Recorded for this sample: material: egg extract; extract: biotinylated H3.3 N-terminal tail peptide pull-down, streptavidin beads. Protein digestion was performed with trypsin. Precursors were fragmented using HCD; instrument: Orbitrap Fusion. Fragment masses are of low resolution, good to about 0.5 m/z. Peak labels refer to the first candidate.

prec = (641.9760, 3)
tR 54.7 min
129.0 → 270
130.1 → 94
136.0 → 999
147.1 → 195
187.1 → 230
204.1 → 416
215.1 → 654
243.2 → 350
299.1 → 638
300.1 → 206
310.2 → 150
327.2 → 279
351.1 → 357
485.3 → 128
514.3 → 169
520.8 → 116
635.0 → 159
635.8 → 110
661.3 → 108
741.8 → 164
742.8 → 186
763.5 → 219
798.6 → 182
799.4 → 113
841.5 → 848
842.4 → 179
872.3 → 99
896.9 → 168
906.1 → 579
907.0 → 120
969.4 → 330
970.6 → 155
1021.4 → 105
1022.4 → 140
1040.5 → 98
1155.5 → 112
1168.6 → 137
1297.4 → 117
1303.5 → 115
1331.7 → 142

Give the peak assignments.
y1 +K	147.1
y2 +G	204.1
y3 +F	351.1
y4 +Y	514.3
y5 +F	661.3
y12^2	763.5
y14^2 +GV	841.5
y15^2 +E	906.1
b2 +IE	243.2
y1-H2O	129.0
y2-NH3	187.1
y15-H2O^2	896.9
a2	215.1
Y immonium	136.0

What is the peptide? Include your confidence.
IEGVYARDETEFYFGK
How sure: firm

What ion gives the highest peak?
m/z 136.0 represents Y immonium, namely the immonium ion of tyrosine.

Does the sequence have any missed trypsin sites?
Cleavage did not occur after R7; the total is 1.

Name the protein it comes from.
Large ribosomal subunit protein eL33 (rpl35a, P02434), residues 30 to 45 (other genes whose proteins hold it: 2).

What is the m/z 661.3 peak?
Peak at m/z 661.3, assigned y5: the last 5 residues (FYFGK), charge 1+.